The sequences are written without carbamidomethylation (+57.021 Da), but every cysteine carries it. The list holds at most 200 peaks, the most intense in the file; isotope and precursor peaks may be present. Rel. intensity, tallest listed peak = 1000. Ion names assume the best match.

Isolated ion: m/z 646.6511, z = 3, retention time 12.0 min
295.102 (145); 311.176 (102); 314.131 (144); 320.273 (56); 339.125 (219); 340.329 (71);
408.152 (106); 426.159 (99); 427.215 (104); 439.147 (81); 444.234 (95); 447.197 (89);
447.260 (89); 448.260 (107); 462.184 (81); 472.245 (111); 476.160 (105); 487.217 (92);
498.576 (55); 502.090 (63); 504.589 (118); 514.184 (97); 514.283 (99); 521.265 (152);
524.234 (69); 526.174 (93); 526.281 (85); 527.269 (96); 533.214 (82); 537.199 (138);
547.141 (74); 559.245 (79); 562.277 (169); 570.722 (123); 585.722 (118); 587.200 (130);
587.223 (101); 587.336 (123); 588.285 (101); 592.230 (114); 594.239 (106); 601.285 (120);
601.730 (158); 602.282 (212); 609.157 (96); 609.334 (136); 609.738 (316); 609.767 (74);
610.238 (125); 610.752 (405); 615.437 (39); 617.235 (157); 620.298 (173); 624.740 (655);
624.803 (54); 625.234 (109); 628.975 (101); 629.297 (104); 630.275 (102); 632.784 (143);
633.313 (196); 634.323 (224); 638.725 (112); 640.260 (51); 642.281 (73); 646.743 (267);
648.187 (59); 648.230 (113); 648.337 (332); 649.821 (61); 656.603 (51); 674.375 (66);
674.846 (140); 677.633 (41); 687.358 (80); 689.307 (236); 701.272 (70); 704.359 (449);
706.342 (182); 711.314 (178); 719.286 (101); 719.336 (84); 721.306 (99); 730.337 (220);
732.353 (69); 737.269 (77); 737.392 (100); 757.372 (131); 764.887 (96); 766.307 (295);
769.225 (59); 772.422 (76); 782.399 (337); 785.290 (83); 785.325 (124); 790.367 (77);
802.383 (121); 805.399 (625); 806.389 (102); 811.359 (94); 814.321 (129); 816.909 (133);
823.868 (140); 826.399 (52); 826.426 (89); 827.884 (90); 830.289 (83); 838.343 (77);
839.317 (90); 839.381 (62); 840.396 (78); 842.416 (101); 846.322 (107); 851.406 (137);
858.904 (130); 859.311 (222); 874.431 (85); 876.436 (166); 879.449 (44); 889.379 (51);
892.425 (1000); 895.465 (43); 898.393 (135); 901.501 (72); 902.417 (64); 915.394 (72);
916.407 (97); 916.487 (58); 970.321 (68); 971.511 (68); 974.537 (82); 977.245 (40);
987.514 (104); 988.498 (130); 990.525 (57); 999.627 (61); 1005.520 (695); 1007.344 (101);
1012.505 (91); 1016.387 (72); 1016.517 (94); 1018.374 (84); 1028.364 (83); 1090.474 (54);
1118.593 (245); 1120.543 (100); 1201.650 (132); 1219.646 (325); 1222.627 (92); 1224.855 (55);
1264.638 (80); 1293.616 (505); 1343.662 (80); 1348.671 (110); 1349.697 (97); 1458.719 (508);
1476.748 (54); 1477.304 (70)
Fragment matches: 447.260: y4, 562.277: y5 +D, 633.313: y6 +A, 704.359: y7 +A, 805.399: y8 +T, 892.425: y9 +S, 1005.520: y10 +L, 1118.593: y11 +L, 1219.646: y12 +T, 1348.671: y13 +E, 674.846: y13++, 1476.748: y14 +Q, 782.399: y15++ +S, 876.436: y17++ +TS, 462.184: b5, 719.286: b7 +QE, 874.431: y9-H2O, 987.514: y10-H2O, 988.498: y10-NH3, 1201.650: y12-H2O, 1458.719: y14-H2O, 816.909: y16-H2O++, 701.272: b7-H2O, 915.394: b9-H2O, 916.407: b9-NH3, 858.904: b17-H2O++
Call: DATSSQETLLSTAADKDGK [99%]
Calculated monoisotopic mass: 1936.9225 Da; Precursor mass error: +4.6 ppm; Share of listed intensity explained: 29%; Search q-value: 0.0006; Protein: Cylicin-2 (Cylc2, A0A571BEE2); Organism: Mus musculus; Precursor neutral mass: 1936.931 Da; Residues the ladder does not order: D1-A2, T3-S4, K16-K19

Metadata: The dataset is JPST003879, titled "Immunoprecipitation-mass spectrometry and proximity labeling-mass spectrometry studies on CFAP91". The sample derives from Mus musculus. Sample details: method: nanoLC-MS/MS, timsTOF Pro. For digestion, trypsin was used.